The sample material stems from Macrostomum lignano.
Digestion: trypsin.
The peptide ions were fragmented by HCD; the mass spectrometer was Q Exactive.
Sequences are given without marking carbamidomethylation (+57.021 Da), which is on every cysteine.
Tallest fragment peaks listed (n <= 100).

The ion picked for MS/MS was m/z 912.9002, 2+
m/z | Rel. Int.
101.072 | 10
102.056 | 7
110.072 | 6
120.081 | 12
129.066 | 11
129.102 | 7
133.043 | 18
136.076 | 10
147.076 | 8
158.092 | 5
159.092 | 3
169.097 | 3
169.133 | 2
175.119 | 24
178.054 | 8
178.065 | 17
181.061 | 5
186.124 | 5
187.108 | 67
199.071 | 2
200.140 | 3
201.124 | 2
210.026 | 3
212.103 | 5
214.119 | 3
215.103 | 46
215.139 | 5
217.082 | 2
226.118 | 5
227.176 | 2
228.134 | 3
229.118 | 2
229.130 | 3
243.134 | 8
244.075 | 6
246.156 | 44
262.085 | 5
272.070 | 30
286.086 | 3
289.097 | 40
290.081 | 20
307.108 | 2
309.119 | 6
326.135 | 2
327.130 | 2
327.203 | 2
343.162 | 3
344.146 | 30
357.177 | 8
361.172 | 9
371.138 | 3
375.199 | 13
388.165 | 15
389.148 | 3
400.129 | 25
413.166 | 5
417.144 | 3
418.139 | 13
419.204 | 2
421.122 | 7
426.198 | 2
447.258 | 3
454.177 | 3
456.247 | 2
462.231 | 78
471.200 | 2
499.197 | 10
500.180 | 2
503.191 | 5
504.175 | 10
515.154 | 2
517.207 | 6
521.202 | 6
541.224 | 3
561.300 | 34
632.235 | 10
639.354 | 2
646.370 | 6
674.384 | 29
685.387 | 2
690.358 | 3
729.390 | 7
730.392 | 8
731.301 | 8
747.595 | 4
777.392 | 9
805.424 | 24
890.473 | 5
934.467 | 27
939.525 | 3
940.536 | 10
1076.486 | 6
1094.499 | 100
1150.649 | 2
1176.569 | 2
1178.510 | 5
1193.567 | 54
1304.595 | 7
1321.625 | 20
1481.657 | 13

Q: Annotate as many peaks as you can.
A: 1094.499 = y9 | 462.231 = y4 | 187.108 = a2 | 1193.567 = y10 | 215.103 = b2 | 246.156 = y2 | 289.097 = internal-CQ | 561.300 = y5 | 344.146 = b3 | 272.070 = internal-EC-18 | 674.384 = y6 | 934.467 = y8 | 400.129 = internal-ECQ-18 | 175.119 = y1 | 805.424 = y7 | 290.081 = internal-EC | 1321.625 = y11 | 133.043 = imm C(cam) | 388.165 = internal-CQV | 1481.657 = y12 | 375.199 = y3 | 418.139 = internal-ECQ | 504.175 = b4 | 101.072 = imm Q | 632.235 = b5 | 731.301 = b6 | 102.056 = imm E | 1304.595 = y11-17 | 421.122 = internal-CEM | 1076.486 = y9-18 | 517.207 = internal-VECQ | 262.085 = internal-EC-28 | 158.092 = y1-17 | 389.148 = internal-VEC | 228.134 = internal-QV | 229.130 = y2-17 | 371.138 = internal-VEC-18 | 200.140 = internal-QV-28 | 217.082 = internal-SE | 201.124 = internal-VE-28 | 229.118 = internal-VE | 199.071 = internal-SE-18 | 326.135 = b3-18

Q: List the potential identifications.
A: DVECQVCEMLVSEAR, very high

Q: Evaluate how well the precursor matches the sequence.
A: Compared with the calculated m/z (912.8999), the error amounts to +0.4 ppm.

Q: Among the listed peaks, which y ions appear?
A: y1, y2, y3, y4, y5, y6, y7, y8, y9, y10, y11 and y12.